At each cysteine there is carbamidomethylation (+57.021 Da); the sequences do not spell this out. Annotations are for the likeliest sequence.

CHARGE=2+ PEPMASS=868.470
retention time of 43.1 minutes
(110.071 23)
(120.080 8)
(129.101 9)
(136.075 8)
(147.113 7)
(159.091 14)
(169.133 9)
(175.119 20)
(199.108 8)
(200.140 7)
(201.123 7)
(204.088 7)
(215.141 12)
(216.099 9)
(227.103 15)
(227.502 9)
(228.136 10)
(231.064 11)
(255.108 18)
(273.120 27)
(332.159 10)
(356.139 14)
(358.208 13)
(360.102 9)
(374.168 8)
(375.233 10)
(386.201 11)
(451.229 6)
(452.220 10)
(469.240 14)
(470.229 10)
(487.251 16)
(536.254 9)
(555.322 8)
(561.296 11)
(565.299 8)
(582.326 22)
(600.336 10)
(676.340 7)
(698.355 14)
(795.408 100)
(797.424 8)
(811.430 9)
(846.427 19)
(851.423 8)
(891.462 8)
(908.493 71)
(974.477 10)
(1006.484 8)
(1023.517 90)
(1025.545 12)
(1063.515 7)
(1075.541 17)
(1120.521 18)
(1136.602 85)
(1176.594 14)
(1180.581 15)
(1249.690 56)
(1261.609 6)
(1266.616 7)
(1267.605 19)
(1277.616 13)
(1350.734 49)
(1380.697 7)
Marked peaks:
795.408	y(7)
1023.517	y(9)
1136.602	y(10)
908.493	y(8)
1249.690	y(11)
1350.734	y(12)
273.120	b(3)
110.071	immonium H
582.326	b(6)-18
175.119	y(1)
255.108	b(3)-18
487.251	b(5)
469.240	b(5)-18
698.355	y(6)
358.208	y(3)-17
386.201	b(4)
600.336	b(6)
375.233	y(3)
470.229	b(5)-17
228.136	internal NL
216.099	internal TN
891.462	y(8)-17
1006.484	y(9)-17
201.123	internal SL
200.140	internal NL-28
Proposed sequence: GTNLTLIDLPGHESLR
Estimated confidence: confident
Next best: none
Modified residues: none | Calculated monoisotopic mass: 1734.9264 Da | Explained intensity: 64% | Bond coverage: 10 of 15

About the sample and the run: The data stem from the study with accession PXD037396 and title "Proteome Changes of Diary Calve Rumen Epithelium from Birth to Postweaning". Material from Bos taurus was analysed. Conditions of this sample: strain: Holstein; material: rumen epithelium. The proteins underwent trypsin digestion. Run on Q Exactive HF, fragmented with HCD.